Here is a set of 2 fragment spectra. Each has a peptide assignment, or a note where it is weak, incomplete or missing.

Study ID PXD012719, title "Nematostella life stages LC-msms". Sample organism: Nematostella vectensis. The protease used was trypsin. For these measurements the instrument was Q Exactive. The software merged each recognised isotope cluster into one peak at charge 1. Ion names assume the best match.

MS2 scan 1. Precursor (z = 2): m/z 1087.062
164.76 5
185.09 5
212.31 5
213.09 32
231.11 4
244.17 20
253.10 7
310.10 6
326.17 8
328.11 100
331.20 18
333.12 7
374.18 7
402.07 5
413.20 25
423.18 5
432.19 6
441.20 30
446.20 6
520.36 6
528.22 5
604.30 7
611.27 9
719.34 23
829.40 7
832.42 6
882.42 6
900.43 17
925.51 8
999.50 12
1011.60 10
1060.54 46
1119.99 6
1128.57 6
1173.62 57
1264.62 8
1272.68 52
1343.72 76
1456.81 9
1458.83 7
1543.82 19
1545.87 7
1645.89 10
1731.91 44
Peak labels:
185.09 a2
213.09 b2
244.17 y2
310.10 b3-H2O
326.17 int PDI
328.11 b3
331.20 y3
413.20 a4
423.18 b4-H2O
441.20 b4
528.22 b5
604.30 y5
611.27 b6-H2O
719.34 y6
829.40 b8
832.42 y7
882.42 b9-H2O
900.43 b9
999.50 b10
1060.54 y9
1173.62 y10
1272.68 y11
1343.72 y12
1456.81 y13
1543.82 y14
1731.91 y16
Candidate: DPDISTSLAVLDLIDC(+57.02)ISPK picked at isotope +1 [high, 99%]

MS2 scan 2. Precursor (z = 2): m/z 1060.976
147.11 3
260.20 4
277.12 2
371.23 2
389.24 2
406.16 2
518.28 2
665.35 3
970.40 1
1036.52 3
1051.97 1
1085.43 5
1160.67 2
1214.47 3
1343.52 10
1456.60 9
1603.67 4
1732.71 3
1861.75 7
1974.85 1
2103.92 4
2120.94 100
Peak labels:
147.11 y1
260.20 y2
371.23 y3-H2O
389.24 y3
406.16 int FEE
518.28 y4
665.35 y5
970.40 b8
1036.52 y8
1051.97 p-H2O²⁺
1085.43 b9
1214.47 b10
1343.52 b11
1456.60 b12
1603.67 b13
1732.71 b14
1861.75 b15
1974.85 b16
2120.94 p
Candidate: C(+57.02)LAN(-17.03)NREEDEEIFEELK [very low, 35%]; C(+57.02)LANN(-17.03)REEDEEIFEELK [very low, 35%]